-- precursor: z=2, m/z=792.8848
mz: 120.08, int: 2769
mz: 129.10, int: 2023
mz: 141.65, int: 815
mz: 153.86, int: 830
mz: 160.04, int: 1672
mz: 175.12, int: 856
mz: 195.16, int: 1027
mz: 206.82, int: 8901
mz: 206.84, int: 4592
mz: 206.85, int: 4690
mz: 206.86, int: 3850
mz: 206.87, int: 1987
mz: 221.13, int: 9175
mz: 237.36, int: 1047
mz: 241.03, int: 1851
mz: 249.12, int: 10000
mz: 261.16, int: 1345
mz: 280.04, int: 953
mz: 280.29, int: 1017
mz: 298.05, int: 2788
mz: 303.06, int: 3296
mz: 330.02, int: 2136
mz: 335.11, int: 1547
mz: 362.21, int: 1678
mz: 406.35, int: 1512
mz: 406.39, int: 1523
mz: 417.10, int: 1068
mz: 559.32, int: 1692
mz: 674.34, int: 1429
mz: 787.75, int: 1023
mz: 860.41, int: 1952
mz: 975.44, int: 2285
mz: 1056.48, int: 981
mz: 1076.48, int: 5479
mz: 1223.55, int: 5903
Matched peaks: y1 +R (175.12) | y5 (559.32) | y6 +D (674.34) | y8 +GE (860.41) | y9 +D (975.44) | y10 +T (1076.48) | y11 +F (1223.55) | b2 +TF (249.12) | b3 +I (362.21) | a2 (221.13) | FI internal (261.16) | imm(F) (120.08)
Peptide call: TFIFTDGEDEALAR
ID confidence: very high
Calculated monoisotopic mass: 1583.7468 Da
Precursor error: +5.2 ppm
Share of listed intensity explained: 47%
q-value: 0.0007
Observed mass: 1583.755 Da
Order not fixed by the main ion series: T1-F2, G7-E8, E10-A13

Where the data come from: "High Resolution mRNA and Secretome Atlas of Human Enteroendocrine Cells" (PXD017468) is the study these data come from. The analysed material came from Homo sapiens. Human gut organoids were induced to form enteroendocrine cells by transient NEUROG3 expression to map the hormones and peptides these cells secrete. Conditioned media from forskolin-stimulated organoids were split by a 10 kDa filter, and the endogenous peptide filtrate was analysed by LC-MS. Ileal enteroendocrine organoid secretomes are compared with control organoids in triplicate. Sample details: material: organoid conditioned medium; treatment: forskolin; dose: 10 µM; time: 24 h secretion after 5 days differentiation; extract: 10 kDa filtrate, endogenous peptides. The peptides come from proteins digested with trypsin. Fragmentation was carried out by HCD, with Q Exactive HF as the instrument.